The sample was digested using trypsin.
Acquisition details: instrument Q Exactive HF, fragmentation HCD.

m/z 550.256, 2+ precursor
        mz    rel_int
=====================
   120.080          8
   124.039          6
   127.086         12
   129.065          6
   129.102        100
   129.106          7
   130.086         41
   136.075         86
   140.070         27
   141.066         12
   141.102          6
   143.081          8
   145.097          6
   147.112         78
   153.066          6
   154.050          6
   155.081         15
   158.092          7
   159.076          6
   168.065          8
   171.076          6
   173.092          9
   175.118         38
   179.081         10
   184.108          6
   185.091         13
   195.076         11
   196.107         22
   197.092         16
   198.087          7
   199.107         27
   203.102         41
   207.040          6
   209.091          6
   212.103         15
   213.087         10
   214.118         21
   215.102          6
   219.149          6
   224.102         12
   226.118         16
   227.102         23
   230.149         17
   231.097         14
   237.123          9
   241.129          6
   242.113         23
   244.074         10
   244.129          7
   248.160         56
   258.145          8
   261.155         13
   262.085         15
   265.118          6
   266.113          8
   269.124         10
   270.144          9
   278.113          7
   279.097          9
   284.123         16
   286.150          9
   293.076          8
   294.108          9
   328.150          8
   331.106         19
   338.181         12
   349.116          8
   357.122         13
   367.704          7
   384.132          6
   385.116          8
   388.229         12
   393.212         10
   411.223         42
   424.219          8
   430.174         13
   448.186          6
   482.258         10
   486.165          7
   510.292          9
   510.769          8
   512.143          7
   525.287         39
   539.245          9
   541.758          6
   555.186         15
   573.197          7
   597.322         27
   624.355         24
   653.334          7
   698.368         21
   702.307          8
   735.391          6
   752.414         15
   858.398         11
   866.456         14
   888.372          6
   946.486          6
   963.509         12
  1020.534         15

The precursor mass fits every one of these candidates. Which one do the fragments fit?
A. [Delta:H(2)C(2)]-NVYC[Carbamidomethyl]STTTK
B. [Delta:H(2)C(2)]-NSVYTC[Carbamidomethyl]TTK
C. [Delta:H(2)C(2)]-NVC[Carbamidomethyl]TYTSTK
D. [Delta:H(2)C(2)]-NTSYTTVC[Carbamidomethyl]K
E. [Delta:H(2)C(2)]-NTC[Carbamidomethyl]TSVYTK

[Delta:H(2)C(2)]-NTC[Carbamidomethyl]TSVYTK, listed as E. How many b and y ions match? 3 for A, 3 for B, 3 for C, 4 for D and 9 for E.

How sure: fairly high, 90%
Explained peaks:
y1-H2O	129.102
y1-NH3	130.086
imm. Y	136.075
b1	141.066
y1	147.112
a2	214.118
b2-H2O	224.102
y2-H2O	230.149
b2	242.113
y2	248.160
internal C[Carbamidomethyl]TS-H2O	331.106
internal C[Carbamidomethyl]TS	349.116
b3-H2O	384.132
b3-NH3	385.116
y3-H2O	393.212
y3	411.223
internal C[Carbamidomethyl]TSV	448.186
b4-NH3	486.165
y4	510.292
b5-NH3	573.197
y5	597.322
y6	698.368
y7	858.398